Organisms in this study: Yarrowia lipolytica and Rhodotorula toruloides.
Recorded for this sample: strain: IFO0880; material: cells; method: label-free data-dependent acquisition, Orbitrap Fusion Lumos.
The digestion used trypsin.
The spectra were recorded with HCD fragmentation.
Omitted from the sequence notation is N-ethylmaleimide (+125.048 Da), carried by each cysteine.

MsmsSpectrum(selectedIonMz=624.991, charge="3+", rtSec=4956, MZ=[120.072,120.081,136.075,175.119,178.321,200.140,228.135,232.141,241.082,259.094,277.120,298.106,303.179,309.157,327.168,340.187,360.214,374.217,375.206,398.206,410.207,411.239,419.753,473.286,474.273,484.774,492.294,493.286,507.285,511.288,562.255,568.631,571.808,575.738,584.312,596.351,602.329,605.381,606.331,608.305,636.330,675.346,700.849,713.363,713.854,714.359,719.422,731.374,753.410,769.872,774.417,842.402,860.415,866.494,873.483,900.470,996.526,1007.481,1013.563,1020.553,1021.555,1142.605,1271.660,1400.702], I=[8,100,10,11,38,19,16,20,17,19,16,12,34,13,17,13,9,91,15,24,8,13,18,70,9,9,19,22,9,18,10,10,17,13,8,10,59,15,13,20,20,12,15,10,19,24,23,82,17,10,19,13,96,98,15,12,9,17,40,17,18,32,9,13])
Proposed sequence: IAGHLINFFEEEVAAGR
Conf.: 99%
Formula: C85H129N23O25; Backbone bonds with an ion: 12 of 16; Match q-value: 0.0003; Order taken from the database: I1-L5
Fragment assignments: {"imm F": 120.081, "y1": 175.119, "int. IN-CO": 200.140, "int. IN": 228.135, "y2": 232.141, "int. EE-H2O": 241.082, "int. EE": 259.094, "int. FE": 277.120, "y3": 303.179, "b7 2+": 360.214, "y4": 374.217, "int. INF": 375.206, "y5": 473.286, "b5": 492.294, "b9 2+": 507.285, "b10 2+": 571.808, "y6-H2O": 584.312, "y6": 602.329, "b6": 605.381, "b11 2+": 636.330, "b12 2+": 700.849, "y7-H2O": 713.363, "b7": 719.422, "y7": 731.374, "y8-H2O": 842.402, "y8": 860.415, "b8": 866.494, "b9-NH3": 996.526, "y9": 1007.481, "b9": 1013.563, "b10": 1142.605, "b11": 1271.660, "b12": 1400.702}